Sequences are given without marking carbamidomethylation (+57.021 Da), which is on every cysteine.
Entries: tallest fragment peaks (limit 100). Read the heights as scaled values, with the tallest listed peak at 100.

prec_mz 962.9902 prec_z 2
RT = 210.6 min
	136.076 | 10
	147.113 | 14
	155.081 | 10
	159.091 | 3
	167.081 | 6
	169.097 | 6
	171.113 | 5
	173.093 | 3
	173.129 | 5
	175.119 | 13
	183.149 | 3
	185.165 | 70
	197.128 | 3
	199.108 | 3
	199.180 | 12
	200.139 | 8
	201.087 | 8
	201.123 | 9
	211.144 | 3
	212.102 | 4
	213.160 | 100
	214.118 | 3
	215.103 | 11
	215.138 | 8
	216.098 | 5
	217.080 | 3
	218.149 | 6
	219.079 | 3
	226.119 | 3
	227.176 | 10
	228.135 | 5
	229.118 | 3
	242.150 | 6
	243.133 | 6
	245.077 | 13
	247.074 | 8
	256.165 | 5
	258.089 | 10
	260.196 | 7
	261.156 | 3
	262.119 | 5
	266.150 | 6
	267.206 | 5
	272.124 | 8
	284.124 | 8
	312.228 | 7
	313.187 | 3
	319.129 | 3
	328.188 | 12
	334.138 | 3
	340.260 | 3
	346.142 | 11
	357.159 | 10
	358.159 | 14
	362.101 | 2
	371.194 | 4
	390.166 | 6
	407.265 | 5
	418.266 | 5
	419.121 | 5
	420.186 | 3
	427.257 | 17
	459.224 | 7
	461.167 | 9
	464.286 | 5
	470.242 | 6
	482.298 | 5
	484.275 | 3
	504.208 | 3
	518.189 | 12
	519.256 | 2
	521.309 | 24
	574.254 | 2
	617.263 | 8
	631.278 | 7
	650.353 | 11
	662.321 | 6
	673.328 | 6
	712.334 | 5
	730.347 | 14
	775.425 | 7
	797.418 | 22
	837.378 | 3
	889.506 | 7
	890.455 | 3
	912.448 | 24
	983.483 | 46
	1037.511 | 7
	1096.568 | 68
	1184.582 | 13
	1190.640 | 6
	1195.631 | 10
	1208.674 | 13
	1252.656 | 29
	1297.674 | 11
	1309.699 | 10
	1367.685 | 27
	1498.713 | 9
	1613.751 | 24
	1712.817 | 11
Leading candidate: VLVDMDGVLADFEGGFLK
How sure: confident
Also possible: -
PTMs: none
Molecular formula: C88H137N19O27S
Mass error: +0.3 ppm
Bonds covered: 16 of 17
Protein match: 5',3'-nucleotidase, mitochondrial (NT5M, A0A674HBA5)
Location: 37-54
Precursor neutral mass: 1923.966 Da
Residues whose order the peaks leave open: V1-L2
Annotation: 147.113 y1; 185.165 a2; 213.160 b2; 215.103 internal VD; 219.079 internal DM-CO; 247.074 internal DM; 260.196 y2; 262.119 internal GGF; 272.124 internal DGV; 312.228 b3; 328.188 internal LVD; 334.138 internal ADF; 346.142 internal VDM; 362.101 internal DMD; 407.265 y3; 419.121 internal DMDG; 427.257 b4; 459.224 internal LVDM; 461.167 internal VDMD; 464.286 y4; 521.309 y5; 650.353 y6; 673.328 b6; 712.334 b7-H2O; 730.347 b7; 797.418 y7; 912.448 y8; 983.483 y9; 1096.568 y10; 1195.631 y11; 1252.656 y12; 1367.685 y13; 1498.713 y14; 1613.751 y15; 1712.817 y16

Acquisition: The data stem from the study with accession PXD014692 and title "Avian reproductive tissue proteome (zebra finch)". This one is from Taeniopygia guttata. The study characterises the germline-restricted chromosome (GRC) of the zebra finch and tests whether GRC-linked gene paralogs are translated. Testes from seven males and ovaries from two females were analysed by gel-fractionated shotgun proteomics, searching for peptides specific to GRC-linked versus autosomal paralogs. The sample: run type: fraction series; extract: RIPA buffer protein extract, SDS-PAGE in-gel tryptic digest. Digest: trypsin. Recorded with HCD fragmentation (instrument: Q Exactive).